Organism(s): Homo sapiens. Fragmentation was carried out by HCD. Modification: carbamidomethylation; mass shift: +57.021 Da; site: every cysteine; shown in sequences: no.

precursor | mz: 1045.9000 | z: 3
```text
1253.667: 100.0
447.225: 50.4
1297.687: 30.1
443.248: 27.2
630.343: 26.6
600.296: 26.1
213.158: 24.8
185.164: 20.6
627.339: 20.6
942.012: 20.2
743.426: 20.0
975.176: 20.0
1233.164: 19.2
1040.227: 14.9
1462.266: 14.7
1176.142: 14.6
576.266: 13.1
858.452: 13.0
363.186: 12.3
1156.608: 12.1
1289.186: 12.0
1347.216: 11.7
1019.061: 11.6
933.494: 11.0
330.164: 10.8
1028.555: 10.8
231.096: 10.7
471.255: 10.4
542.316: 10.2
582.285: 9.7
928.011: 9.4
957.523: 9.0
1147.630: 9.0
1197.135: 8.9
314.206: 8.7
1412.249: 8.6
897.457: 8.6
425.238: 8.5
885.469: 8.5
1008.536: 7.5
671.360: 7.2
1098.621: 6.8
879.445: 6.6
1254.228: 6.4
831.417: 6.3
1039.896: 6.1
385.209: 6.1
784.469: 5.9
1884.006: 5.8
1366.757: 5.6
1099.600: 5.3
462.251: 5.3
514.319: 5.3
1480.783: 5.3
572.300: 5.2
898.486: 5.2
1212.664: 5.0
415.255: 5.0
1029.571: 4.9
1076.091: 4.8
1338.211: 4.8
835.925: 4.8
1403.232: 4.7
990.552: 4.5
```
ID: LVTEVENGGSLGSKKGVNLPGAAVDLPAVSEK
Est. probability: 99%
Elemental formula: C136H231N37O47; Precursor mass error: -1.3 ppm; Share of listed intensity explained: 73%; Observed mass: 3134.678 Da
Ion assignments: a2 (185.164), b2 (213.158), int TE (231.096), b3 (314.206), int VTE (330.164), y3 (363.186), a4 (415.255), b4-H2O (425.238), b4 (443.248), y4 (462.251), a5 (514.319), b5 (542.316), y13(2+) (627.339), y6 (630.343), b6 (671.360), y7 (743.426), y8 (858.452), b18(2+) (885.469), b19-NH3(2+) (933.494), b19(2+) (942.012), y9 (957.523), y30(3+) (975.176), b21(2+) (1019.061), y10 (1028.555), prec-H2O(3+) (1039.896), prec-NH3(3+) (1040.227), y11 (1099.600), y24(2+) (1147.630), y12 (1156.608), y25(2+) (1176.142), b25(2+) (1197.135), y26(2+) (1233.164), y13 (1253.667), y27-NH3(2+) (1289.186), y27(2+) (1297.687), y28-H2O(2+) (1338.211), y28(2+) (1347.216), y14 (1366.757), y29-NH3(2+) (1403.232), y30(2+) (1462.266), y15 (1480.783)